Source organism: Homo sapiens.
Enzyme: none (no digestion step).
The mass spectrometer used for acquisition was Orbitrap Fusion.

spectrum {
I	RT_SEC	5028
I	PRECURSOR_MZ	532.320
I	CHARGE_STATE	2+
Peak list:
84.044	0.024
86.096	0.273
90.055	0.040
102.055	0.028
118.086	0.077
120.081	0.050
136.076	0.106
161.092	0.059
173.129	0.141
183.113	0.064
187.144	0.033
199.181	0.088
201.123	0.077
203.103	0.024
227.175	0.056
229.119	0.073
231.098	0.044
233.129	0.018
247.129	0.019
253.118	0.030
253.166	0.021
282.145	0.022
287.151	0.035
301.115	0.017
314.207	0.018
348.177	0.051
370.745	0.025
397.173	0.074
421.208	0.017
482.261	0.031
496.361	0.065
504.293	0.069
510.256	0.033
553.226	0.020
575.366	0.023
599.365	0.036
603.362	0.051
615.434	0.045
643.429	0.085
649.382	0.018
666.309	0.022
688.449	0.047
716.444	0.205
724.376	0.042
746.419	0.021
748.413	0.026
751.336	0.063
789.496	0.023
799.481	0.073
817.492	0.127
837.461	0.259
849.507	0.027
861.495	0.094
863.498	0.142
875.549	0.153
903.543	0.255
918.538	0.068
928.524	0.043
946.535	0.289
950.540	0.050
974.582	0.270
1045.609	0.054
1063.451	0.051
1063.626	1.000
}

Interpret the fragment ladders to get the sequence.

Precursor record: m/z 532.320 | charge 2+ | neutral mass 1062.625 Da.

Reading from the C-terminal end, the y series starts at water plus a proton (19.018):
y1 90.055: +71.037 = A
y2 161.092: +71.037 = A
y4 421.208: +260.116 = a gap that may be L/I + M(+15.99), or P + Y (this step gives no order)
y6 724.376: +303.168 = a gap that may be F + R (this step gives no order)
y7 837.461: +113.085 = L/I
y8 950.540: +113.079 = L/I
How far from the last y ion to MH+? 113.09 = L/I

Starting from a proton (1.007), the b series reads from the N-terminus:
b2 227.175: +226.168 = perhaps L/I + L/I
b4 496.361: +269.186 = a gap that may be L/I + R (this step gives no order)
b5 643.429: +147.068 = F
b7 903.543: +260.114 = a gap that may be L/I + M(+15.99), or P + Y (this step gives no order)
b8 974.582: +71.039 = A
Remainder from the last b ion to MH+ minus water: 71.04 = A

The complement of y 724.376 lies 156.10 from b 496.361: R

What the steps support is LLLRF<gap 260.114>AA; they leave the rest open. Leu and Ile weigh the same, so both are written L.

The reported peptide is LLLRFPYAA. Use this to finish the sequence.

260.114 Da is PY, whose residues add up to 260.116.
Its calculated mass is 1062.623 Da, and the precursor gives 1062.625.

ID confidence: 0.99
Identified fragments:
ion	m/z
y1+	90.06
y2+	161.09
y4+	421.21
y6+	724.38
y7+	837.46
y8+	950.54
b2+	227.18
b4+	496.36
b5+	643.43
b6++	370.75
b7+	903.54
b8+	974.58
a2+	199.18
a5+	615.43
a7+	875.55
prec+	1063.63
imm(L/I)	86.10
imm(F)	120.08
imm(Y)	136.08
Likely also present: SLFRVITEV (2+, m/z 532.31): y1+ 118.09, b2+ 201.12, y2+ 247.13, y3+ 348.18, b4+ 504.29, b5+ 603.36, b6+ 716.44, b7+ 817.49, y7+ 863.50, b8+ 946.54